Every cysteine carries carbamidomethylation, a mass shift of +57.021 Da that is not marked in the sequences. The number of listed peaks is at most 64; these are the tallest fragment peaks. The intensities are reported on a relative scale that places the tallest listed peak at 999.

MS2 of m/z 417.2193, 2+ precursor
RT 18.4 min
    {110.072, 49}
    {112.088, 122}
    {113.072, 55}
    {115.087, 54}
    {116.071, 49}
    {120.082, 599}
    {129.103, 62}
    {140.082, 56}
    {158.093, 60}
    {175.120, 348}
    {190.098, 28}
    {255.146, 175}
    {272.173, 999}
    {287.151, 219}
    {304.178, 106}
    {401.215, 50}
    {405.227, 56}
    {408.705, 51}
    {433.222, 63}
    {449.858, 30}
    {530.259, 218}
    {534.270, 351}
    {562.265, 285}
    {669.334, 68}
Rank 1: KNGDFPR, 45%
Annotated peaks:
    {110.072, 49} "unknown"
    {112.088, 122} "imm. R-NH3"
    {113.072, 55} "unknown"
    {115.087, 54} "unknown"
    {116.071, 49} "unknown"
    {120.082, 599} "imm. F"
    {129.103, 62} "unknown"
    {140.082, 56} "unknown"
    {158.093, 60} "y1-NH3"
    {175.120, 348} "y1"
    {190.098, 28} "unknown"
    {255.146, 175} "y2-NH3"
    {272.173, 999} "y2"
    {287.151, 219} "unknown"
    {304.178, 106} "unknown"
    {401.215, 50} "unknown"
    {405.227, 56} "unknown"
    {408.705, 51} "prec-NH3(2+)"
    {433.222, 63} "unknown"
    {449.858, 30} "unknown"
    {530.259, 218} "unknown"
    {534.270, 351} "y4"
    {562.265, 285} "b5"
    {669.334, 68} "unknown"

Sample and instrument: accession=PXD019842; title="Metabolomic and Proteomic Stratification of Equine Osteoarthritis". Sample from Equus caballus. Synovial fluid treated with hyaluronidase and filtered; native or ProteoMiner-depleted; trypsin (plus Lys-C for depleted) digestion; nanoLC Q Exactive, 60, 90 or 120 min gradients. Experimental condition: material: synovial fluid; extract: ProteoMiner depleted. Peptides were generated by digestion with trypsin. Analysis was carried out on Q Exactive.